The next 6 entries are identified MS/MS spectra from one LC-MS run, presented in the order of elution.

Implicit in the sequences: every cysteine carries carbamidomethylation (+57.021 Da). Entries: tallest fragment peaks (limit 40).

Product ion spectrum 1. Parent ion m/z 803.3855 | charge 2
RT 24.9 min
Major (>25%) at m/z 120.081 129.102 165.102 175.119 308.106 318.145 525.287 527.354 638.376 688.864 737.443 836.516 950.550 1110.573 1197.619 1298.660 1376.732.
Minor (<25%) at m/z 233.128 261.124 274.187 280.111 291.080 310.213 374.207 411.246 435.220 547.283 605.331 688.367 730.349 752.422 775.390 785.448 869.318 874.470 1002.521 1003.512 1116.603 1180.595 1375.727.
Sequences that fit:
* FCTSCNVVLNHVR - almost certain, 99%
PTMs: only the fixed ones; Bond coverage: 11 of 12
Explained peaks:
120.081 → imm(F)
175.119 → y1
274.187 → y2
280.111 → a2
308.106 → b2
411.246 → y3
525.287 → y4
547.283 → y9-NH3++
638.376 → y5
737.443 → y6
836.516 → y7
869.318 → b7
950.550 → y8
1110.573 → y9
1180.595 → y10-NH3
1197.619 → y10
1298.660 → y11

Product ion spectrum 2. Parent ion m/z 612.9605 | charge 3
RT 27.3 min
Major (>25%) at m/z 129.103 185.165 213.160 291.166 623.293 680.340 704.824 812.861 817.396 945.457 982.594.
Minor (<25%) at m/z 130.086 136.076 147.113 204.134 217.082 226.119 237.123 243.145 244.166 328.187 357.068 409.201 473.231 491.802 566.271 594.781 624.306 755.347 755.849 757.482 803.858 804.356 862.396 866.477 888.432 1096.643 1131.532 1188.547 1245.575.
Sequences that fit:
* IVDTYGGWGAHGGGAFSGK - almost certain, 99%
PTMs: none; Bond coverage: 14 of 18
Explained peaks:
129.103 → y1-H2O
130.086 → y1-NH3
136.076 → imm(Y)
147.113 → y1
185.165 → a2
204.134 → y2
213.160 → b2
217.082 → int. DT
291.166 → y3
328.187 → b3
409.201 → y9++
473.231 → y11++
566.271 → y12++
594.781 → y13++
623.293 → y14++
680.340 → y8
704.824 → y15++
755.347 → y16++
755.849 → y16++ isotope
803.858 → y17-H2O++
804.356 → y17-NH3++
812.861 → y17++
817.396 → y9
862.396 → y18++
888.432 → y10
945.457 → y11
1131.532 → y12
1188.547 → y13
1245.575 → y14

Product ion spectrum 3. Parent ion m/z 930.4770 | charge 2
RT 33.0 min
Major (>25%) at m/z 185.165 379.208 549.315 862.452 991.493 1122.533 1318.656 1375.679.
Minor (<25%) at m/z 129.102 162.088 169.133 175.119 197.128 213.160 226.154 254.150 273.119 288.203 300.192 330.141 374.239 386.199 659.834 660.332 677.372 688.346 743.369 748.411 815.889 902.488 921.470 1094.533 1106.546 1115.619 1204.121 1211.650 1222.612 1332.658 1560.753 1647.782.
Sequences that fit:
* LVSGQGPVMENAQGLGFR - almost certain, 99%
PTMs: none; Bond coverage: 12 of 17
Explained peaks:
169.133 → int. PV-CO
175.119 → y1
185.165 → a2
197.128 → int. PV
213.160 → b2
254.150 → int. GPV
273.119 → int. SGQ
300.192 → b3
330.141 → int. SGQG
379.208 → y3
549.315 → y5
659.834 → y12++
660.332 → y12++ isotope
677.372 → y6
688.346 → y13++
743.369 → y14-H2O++
748.411 → y7
815.889 → y16-NH3++
862.452 → y8
921.470 → precursor-H2O++
991.493 → y9
1094.533 → b11-H2O
1122.533 → y10
1318.656 → y12
1375.679 → y13
1560.753 → y15
1647.782 → y16

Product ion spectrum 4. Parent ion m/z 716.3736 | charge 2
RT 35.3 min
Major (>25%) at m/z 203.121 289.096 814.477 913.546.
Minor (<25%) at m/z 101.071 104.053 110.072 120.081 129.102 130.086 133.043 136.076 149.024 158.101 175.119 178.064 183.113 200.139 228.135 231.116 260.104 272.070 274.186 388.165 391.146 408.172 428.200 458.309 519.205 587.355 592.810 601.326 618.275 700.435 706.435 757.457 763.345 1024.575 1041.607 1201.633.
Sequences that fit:
* MVCQVGGIEALVR - almost certain, 99%
PTMs: only the fixed ones; Bond coverage: 10 of 12
Explained peaks:
101.071 → imm(Q)
104.053 → imm(M)
133.043 → imm(C(cam))
175.119 → y1
200.139 → int. QV-CO
203.121 → a2
228.135 → int. QV
231.116 → b2
260.104 → int. VC
274.186 → y2
289.096 → int. CQ
388.165 → int. VCQ
391.146 → b3
458.309 → y4
519.205 → b4
587.355 → y5
592.810 → y11-NH3++
601.326 → y11++
618.275 → b5
700.435 → y6
757.457 → y7
814.477 → y8
913.546 → y9
1024.575 → y10-NH3
1041.607 → y10
1201.633 → y11

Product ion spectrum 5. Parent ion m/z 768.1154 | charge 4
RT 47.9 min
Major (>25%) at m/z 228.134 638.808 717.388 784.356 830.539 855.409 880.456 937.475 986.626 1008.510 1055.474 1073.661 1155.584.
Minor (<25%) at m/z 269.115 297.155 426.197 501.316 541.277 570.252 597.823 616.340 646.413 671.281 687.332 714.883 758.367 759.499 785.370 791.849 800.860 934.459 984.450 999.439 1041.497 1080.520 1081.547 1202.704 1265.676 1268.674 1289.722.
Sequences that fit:
* AEPPQCTSLAWSADGQTLFAGYTDNLVR via the M+1 peak - highly likely, 90%
PTMs: only the fixed ones; Bond coverage: 10 of 27
Explained peaks:
228.134 → int. NL
501.316 → y4
616.340 → y5
671.281 → int. PPQCTS
717.388 → y6
880.456 → y7
937.475 → y8
984.450 → b9
1008.510 → y9
1055.474 → b10
1155.584 → y10
1268.674 → y11

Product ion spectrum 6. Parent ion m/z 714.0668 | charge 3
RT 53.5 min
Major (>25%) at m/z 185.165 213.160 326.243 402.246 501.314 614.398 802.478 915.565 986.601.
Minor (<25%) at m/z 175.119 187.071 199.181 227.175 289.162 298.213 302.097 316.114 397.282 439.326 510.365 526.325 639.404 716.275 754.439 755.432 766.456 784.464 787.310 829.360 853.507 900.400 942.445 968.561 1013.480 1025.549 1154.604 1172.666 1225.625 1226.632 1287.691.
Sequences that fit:
* LVIIAEDVDGEALSTLVLNR - almost certain, 99%
PTMs: none; Bond coverage: 17 of 19
Explained peaks:
175.119 → y1
185.165 → a2
187.071 → int. GE
199.181 → int. II-CO
213.160 → b2
227.175 → int. II
289.162 → y2
298.213 → int. IIA
302.097 → int. DGE
316.114 → int. AED
326.243 → b3
397.282 → int. VIIA
402.246 → y3
439.326 → b4
501.314 → y4
510.365 → b5
614.398 → y5
639.404 → b6
754.439 → b7
784.464 → y7-H2O
802.478 → y7
853.507 → b8
915.565 → y8
986.601 → y9
1025.549 → b10
1154.604 → b11
1172.666 → y11
1225.625 → b12
1226.632 → b12 isotope
1287.691 → y12

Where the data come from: The biological material was derived from Homo sapiens. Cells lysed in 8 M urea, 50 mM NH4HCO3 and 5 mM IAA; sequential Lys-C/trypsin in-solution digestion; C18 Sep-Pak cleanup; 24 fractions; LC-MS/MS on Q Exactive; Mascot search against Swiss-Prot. Sample details: run type: fraction series; strain: Hep3B; material: cells; health: hepatocellular carcinoma; method: Q Exactive, data-dependent LC-MS/MS; fraction: fraction 11. Fragmentation = HCD.